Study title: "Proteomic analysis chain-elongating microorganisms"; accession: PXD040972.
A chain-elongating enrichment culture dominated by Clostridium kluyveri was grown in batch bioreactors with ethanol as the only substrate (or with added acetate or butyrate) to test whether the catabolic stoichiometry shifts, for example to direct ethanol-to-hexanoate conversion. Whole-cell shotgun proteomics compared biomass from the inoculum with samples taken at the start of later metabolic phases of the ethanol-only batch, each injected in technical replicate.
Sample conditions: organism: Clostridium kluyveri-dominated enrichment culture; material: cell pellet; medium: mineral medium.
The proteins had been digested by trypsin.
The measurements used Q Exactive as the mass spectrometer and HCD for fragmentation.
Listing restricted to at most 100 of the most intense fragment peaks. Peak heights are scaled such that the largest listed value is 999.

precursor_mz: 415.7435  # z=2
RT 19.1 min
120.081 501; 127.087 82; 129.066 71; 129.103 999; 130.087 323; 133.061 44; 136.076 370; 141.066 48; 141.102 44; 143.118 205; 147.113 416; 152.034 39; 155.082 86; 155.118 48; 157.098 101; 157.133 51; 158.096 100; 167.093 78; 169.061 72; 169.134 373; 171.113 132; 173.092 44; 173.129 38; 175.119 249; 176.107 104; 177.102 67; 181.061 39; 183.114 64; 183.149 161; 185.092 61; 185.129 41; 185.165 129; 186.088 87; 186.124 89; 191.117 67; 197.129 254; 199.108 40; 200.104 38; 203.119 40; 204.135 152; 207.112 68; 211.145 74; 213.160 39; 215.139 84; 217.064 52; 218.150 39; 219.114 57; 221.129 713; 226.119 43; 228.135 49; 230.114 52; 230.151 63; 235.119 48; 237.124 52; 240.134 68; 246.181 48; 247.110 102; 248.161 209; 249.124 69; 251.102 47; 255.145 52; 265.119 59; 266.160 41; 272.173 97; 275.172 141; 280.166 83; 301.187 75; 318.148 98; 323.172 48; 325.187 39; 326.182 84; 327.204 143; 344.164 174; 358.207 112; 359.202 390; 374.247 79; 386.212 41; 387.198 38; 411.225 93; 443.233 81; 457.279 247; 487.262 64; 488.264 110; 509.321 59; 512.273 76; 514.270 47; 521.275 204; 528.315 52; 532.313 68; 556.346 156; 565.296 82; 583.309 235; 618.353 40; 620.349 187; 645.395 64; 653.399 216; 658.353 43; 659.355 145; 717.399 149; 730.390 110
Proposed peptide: IPVM(ox)VAGK
How sure: high
PTMs: oxidation on M4 | Chemical formula: C37H67N9O10S | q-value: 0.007 | Observed mass: 829.472 Da | Residues whose order the peaks leave open: M4-V5
Fragment annotation:
y1-H2O+	129.10
y1-NH3+	130.09
y1+	147.11
a2+	183.15
y2-H2O+	186.12
y2+	204.14
b2+	211.15
y3+	275.17
y7-CH4SO++	327.20
y7++	359.20
y5-CH4SO+	457.28
y5+	521.28
y6-CH4SO+	556.35
y6+	620.35
y7-CH4SO+	653.40
y7+	717.40